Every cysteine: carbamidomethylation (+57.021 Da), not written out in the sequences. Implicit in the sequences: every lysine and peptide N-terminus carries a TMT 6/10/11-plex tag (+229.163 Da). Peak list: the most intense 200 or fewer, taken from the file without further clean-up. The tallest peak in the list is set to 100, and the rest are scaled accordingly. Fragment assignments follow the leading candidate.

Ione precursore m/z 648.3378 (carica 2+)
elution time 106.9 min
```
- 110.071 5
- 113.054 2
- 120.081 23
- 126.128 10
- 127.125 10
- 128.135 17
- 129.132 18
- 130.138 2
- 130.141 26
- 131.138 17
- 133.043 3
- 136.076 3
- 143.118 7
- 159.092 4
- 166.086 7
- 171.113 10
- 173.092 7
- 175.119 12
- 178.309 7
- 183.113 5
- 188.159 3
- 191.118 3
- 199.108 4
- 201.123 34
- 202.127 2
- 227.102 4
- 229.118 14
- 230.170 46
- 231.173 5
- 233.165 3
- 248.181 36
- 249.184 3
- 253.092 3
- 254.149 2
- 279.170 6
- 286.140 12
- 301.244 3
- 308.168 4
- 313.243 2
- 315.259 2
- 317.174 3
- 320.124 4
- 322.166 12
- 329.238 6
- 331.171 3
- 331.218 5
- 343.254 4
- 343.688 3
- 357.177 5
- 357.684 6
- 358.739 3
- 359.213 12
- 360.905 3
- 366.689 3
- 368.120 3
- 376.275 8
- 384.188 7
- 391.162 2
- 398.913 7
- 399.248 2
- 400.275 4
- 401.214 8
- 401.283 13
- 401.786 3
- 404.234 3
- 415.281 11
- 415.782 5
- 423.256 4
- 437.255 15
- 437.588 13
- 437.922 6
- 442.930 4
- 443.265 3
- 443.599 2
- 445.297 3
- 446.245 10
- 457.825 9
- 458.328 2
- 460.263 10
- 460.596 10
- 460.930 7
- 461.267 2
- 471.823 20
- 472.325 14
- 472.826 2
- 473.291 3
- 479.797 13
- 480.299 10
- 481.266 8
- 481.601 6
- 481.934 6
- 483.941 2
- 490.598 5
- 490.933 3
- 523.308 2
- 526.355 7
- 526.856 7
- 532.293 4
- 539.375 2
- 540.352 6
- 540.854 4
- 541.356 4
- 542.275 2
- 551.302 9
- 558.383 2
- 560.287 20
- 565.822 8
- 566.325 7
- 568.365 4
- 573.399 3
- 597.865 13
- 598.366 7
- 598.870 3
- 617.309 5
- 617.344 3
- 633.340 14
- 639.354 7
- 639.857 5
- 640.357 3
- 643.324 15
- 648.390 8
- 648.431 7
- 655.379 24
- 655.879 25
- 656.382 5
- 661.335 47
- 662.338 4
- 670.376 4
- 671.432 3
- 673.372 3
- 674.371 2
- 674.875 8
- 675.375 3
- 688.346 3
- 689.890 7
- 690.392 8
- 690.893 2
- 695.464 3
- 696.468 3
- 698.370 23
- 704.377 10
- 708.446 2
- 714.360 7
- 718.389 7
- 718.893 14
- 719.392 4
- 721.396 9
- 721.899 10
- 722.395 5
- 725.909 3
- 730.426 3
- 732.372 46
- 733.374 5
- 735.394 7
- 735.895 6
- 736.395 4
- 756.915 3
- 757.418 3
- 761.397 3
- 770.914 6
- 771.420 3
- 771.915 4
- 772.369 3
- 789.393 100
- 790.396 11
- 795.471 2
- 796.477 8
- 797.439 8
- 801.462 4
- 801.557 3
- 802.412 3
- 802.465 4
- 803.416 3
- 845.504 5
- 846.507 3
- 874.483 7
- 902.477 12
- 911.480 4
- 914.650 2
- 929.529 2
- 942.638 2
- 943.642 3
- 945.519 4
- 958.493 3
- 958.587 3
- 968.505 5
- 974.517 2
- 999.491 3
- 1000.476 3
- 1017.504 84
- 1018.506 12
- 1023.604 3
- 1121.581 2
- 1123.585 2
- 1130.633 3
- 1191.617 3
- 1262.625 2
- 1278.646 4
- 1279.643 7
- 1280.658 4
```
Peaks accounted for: y1 +F = 166.086; y2 +I = 279.170; b1 +E = 359.213; b2 +S = 446.245; b3 +N = 560.287; b4 +T = 661.335; b5 +A = 732.372; b6 +G = 789.393; b7 +I = 902.477; b8 +D = 1017.504; b3-H2O = 542.275; b4-H2O = 643.324; b5-H2O = 714.360; b6-NH3 = 772.369; b8-H2O = 999.491; b8-NH3 = 1000.476; a1 = 331.218; a3 = 532.293; a4 = 633.340; a5 = 704.377; a6 = 761.397; a7 = 874.483; int(GID) = 286.140; int(AGID) = 357.177; imm F = 120.081; cleaved tag = 230.170; tag reporter = 126.128; tag reporter = 127.125; tag reporter = 128.135; tag reporter = 129.132; tag reporter = 130.138; tag reporter = 130.141; tag reporter = 131.138; cleaved tag iso1 = 231.173; b4 iso1 = 662.338; b5 iso1 = 733.374; b6 iso1 = 790.396; b8 iso1 = 1018.506
Putative peptide: ESNTAGIDIF (very strong, 99%)
PTMs: only the fixed ones
Chemical formula: C54[13C]4H91N12[15N]O20
Monoisotopic mass: 1294.6608 Da
Mass error: +0.2 ppm
Matched intensity: 40%
Backbone bonds with an ion: 9 of 9
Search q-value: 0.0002
From protein: Chloride intracellular channel protein 5 (Clic5, Q8BXK9)
Species: Mus musculus
Observed mass: 1294.661 Da
Order taken from the database: none

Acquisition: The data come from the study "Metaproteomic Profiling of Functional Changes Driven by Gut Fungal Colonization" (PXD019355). This one is from Mus musculus. Sample conditions: material: jejunal tissue. Protein digestion was performed with trypsin. Fragmentation: HCD; instrument: Orbitrap Fusion Lumos.